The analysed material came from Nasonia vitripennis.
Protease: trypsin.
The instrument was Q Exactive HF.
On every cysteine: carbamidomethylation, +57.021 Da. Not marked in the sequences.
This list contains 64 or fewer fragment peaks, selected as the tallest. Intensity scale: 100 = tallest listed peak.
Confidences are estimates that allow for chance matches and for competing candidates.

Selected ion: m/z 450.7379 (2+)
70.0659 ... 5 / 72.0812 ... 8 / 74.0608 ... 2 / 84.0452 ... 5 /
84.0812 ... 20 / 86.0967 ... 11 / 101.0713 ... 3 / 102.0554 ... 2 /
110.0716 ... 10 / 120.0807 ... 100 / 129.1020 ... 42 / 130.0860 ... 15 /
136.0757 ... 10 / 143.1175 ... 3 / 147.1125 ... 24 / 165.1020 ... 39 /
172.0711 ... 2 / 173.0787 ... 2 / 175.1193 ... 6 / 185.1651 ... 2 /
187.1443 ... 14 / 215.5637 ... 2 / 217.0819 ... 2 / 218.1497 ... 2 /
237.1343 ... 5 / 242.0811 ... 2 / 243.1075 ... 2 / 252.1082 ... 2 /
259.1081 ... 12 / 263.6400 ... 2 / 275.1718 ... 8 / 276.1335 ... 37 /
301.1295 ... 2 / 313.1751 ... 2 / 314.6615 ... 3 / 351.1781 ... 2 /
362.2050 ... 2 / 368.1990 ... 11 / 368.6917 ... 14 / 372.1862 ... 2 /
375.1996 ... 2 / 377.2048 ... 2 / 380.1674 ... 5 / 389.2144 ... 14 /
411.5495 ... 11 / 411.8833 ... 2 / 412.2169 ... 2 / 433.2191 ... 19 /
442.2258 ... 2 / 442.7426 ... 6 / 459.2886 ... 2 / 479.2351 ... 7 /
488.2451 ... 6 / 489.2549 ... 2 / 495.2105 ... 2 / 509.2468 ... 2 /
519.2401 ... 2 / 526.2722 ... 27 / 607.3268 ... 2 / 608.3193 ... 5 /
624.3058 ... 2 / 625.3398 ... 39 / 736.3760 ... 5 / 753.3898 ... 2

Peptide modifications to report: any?
No, there is none to report.

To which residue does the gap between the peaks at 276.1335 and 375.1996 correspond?
Spacing 99.0661 -> valine (V), residue mass 99.0684.

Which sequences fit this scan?
FQVHNGAK, 0.99

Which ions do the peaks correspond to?
72.0812  imm V
84.0452  imm Q-NH3
84.0812  imm K-NH3
101.0713  imm Q
110.0716  imm H
120.0807  imm F
129.1020  y(1)-H2O
130.0860  y(1)-NH3
147.1125  y(1)
172.0711  internal NG
218.1497  y(2)
237.1343  internal VH
243.1075  internal NGA
252.1082  internal HN
259.1081  b(2)-NH3
263.6400  y(5)²⁺
275.1718  y(3)
276.1335  b(2)
313.1751  y(6)²⁺
351.1781  internal VHN
368.6917  y(7)-NH3²⁺
372.1862  y(4)-NH3
375.1996  b(3)
377.2048  y(7)²⁺
380.1674  internal HNGA
389.2144  y(4)
442.2258  precursor-NH3²⁺
479.2351  internal QVHN
509.2468  y(5)-NH3
526.2722  y(5)
608.3193  y(6)-NH3
625.3398  y(6)
736.3760  y(7)-NH3

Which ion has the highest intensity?
Ion: imm F. m/z: 120.0807. Corresponds to the immonium ion of phenylalanine.